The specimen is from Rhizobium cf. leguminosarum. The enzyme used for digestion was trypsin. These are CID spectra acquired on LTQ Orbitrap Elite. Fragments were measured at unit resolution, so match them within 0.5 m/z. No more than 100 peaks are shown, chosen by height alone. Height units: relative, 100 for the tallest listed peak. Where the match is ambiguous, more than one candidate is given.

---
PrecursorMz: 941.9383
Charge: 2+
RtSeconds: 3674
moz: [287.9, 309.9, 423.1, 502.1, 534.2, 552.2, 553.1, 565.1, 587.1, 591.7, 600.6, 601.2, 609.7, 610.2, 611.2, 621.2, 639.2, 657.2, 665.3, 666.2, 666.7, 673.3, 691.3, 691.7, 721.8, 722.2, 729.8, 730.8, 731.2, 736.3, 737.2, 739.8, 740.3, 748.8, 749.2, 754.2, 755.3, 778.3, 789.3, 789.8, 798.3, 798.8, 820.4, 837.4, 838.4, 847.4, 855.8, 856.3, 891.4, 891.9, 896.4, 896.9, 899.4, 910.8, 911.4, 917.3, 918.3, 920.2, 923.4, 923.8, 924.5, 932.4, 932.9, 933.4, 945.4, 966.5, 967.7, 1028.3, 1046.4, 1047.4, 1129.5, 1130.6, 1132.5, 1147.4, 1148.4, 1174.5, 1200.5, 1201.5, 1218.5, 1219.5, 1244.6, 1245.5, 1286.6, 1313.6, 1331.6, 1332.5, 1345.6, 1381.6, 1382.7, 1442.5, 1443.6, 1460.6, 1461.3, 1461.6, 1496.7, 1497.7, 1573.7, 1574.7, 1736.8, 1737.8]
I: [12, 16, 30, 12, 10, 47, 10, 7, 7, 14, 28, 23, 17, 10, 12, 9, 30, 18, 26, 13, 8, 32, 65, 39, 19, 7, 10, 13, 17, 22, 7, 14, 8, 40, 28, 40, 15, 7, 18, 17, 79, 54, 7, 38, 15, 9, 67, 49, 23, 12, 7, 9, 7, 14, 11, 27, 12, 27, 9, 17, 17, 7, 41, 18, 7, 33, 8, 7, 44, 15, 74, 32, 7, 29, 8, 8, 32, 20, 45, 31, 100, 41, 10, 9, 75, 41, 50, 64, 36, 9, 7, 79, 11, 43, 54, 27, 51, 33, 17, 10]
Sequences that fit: {"TADVDHDYETAIELYK": "confident"}
Molecular formula: C83H123N19O31 | Calculated mass: 1881.8632 Da | Precursor error: -0.6 ppm | Bonds covered: 15 of 15 | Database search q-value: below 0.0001 | Measured neutral mass: 1881.862 Da
Identified fragments:
y3: 423.1
b5: 502.1
y4-H2O: 534.2
y4: 552.2
y4 13C: 553.1
b11++: 609.7
a6: 611.2
b6-H2O: 621.2
b6: 639.2
y5: 665.3
y5 13C: 666.2
y11++: 691.3
b13++: 730.8
b7-H2O: 736.3
y12++: 748.8
b7: 754.2
b7 13C: 755.3
y13++: 798.3
y7-NH3: 820.4
y7: 837.4
y7 13C: 838.4
y14++: 855.8
y15++: 891.4
b8-H2O: 899.4
b8: 917.3
b8 13C: 918.3
prec-H2O++: 932.9
y8: 966.5
y8 13C: 967.7
b9-H2O: 1028.3
b9: 1046.4
b9 13C: 1047.4
y9: 1129.5
y9 13C: 1130.6
b10: 1147.4
b10 13C: 1148.4
b11-H2O: 1200.5
b11-H2O 13C: 1201.5
b11: 1218.5
b11 13C: 1219.5
y10: 1244.6
y10 13C: 1245.5
b12-H2O: 1313.6
b12: 1331.6
b12 13C: 1332.5
y11: 1381.6
y11 13C: 1382.7
b13-H2O: 1442.5
b13-H2O 13C: 1443.6
b13: 1460.6
y12: 1496.7
y12 13C: 1497.7
b14: 1573.7
b14 13C: 1574.7
b15: 1736.8
b15 13C: 1737.8